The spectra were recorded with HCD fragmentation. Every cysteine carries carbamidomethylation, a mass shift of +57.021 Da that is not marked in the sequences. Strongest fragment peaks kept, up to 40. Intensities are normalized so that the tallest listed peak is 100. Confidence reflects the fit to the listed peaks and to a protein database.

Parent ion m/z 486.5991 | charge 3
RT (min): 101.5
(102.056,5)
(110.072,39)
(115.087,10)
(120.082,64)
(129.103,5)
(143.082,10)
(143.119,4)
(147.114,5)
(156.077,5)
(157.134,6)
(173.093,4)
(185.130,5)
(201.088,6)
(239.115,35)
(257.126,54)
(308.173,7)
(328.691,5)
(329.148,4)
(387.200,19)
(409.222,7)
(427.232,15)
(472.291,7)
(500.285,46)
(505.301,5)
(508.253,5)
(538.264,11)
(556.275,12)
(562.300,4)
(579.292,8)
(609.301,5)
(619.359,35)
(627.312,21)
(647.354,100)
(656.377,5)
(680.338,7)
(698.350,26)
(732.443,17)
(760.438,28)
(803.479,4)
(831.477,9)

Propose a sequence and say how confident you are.
RTELFIAAEGIHT
P(correct): 99%
Other contenders: n/a

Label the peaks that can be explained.
257.126 -> y(2)+, 427.232 -> y(4)+, 556.275 -> y(5)+, 627.312 -> y(6)+, 698.350 -> y(7)+, 387.200 -> b(3)+, 500.285 -> b(4)+, 647.354 -> b(5)+, 760.438 -> b(6)+, 831.477 -> b(7)+, 102.056 -> y(1)-H2O+, 239.115 -> y(2)-H2O+, 409.222 -> y(4)-H2O+, 538.264 -> y(5)-H2O+, 609.301 -> y(6)-H2O+, 680.338 -> y(7)-H2O+, 472.291 -> a(4)+, 619.359 -> a(5)+, 732.443 -> a(6)+, 803.479 -> a(7)+, 115.087 -> internal AA-CO, 143.082 -> internal AA, 157.134 -> internal IA-CO, 173.093 -> internal AE-CO, 185.130 -> internal IA, 201.088 -> internal AE, 308.173 -> internal GIH, 329.148 -> internal AAEG, 110.072 -> immonium H, 120.082 -> immonium F

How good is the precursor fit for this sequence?
The theoretical value, m/z 486.5964, yields a relative error of +5.5 ppm.

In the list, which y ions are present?
y2, y4, y5, y6 and y7.

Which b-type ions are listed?
b3, b4, b5, b6 and b7.

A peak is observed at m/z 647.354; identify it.
m/z 647.354 is due to b(5)+, that is, the first 5 residues (RTELF), charge 1+.